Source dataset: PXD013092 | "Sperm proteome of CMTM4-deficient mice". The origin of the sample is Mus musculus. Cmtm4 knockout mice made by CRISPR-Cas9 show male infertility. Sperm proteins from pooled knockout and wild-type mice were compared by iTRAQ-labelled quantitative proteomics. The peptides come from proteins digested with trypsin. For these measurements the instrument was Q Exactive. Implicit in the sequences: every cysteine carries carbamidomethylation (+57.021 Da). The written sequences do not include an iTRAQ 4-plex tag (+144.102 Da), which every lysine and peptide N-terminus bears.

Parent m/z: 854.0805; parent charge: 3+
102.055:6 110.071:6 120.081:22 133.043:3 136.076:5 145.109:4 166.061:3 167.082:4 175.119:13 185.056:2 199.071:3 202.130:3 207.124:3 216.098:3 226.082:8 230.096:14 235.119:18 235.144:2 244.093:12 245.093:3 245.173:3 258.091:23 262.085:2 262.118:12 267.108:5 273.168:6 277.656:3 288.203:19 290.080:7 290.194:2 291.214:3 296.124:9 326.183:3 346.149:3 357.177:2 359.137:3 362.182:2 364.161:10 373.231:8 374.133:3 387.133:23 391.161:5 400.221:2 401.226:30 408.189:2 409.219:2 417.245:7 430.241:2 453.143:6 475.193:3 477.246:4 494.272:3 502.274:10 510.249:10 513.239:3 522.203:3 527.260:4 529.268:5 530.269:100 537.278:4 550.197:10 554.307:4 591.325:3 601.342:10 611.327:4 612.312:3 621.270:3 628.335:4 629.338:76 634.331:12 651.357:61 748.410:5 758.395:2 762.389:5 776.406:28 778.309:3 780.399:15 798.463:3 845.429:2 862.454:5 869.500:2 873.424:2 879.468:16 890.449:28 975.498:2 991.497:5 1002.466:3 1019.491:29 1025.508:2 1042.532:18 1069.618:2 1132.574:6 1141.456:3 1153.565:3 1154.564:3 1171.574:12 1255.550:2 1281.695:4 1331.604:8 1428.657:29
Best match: GAQEVFNELPCEYVEPHELR (99%)
Molecular formula: C110[13C]3H170N29[15N]O36S
Error: +0.4 ppm
Intensity explained: 89%
Protein: Alpha-aminoadipic semialdehyde synthase, mitochondrial (Aass, Q99K67)
Protein positions: 230-249
Species: Mus musculus
Fragment ions: imm E = 102.055 | imm H = 110.071 | imm F = 120.081 | imm C(cam) = 133.043 | imm Y = 136.076 | cleaved tag = 145.109 | y1 = 175.119 | b1 = 202.130 | PH-28 internal = 207.124 | NE-28 internal = 216.098 | NE-18 internal = 226.082 | PC-28 internal = 230.096 | PH internal = 235.119 | NE internal = 244.093 | a2 = 245.173 | PC internal = 258.091 | CE-28 internal = 262.085 | FN internal = 262.118 | HE internal = 267.108 | b2 = 273.168 | y4^2 = 277.656 | y2 = 288.203 | CE internal = 290.080 | y5^2 = 326.183 | EPH-18 internal = 346.149 | QEV internal = 357.177 | EPH internal = 364.161 | a3 = 373.231 | PCE internal = 387.133 | FNE internal = 391.161 | y3-17 = 400.221 | b3 = 401.226 | y3 = 417.245 | CEY internal = 453.143 | PHEL internal = 477.246 | a4 = 502.274 | b4-17 = 513.239 | b4 = 530.269 | y4-17 = 537.278 | PCEY internal = 550.197 | y4 = 554.307 | a5 = 601.342 | b5-18 = 611.327 | b5-17 = 612.312 | b5 = 629.338 | y5-17 = 634.331 | y5 = 651.357 | a6 = 748.410 | b6-18 = 758.395 | y6-18 = 762.389 | b6 = 776.406 | PCEYVE internal = 778.309 | y6 = 780.399 | a7 = 862.454 | b7-17 = 873.424 | y7 = 879.468 | b7 = 890.449 | a8 = 991.497 | b8-17 = 1002.466 | b8 = 1019.491 | y8-17 = 1025.508 | y8 = 1042.532 | b9 = 1132.574 | y9-18 = 1153.565 | y9-18 iso1 = 1154.564 | y9 = 1171.574 | y10 = 1331.604 | y11 = 1428.657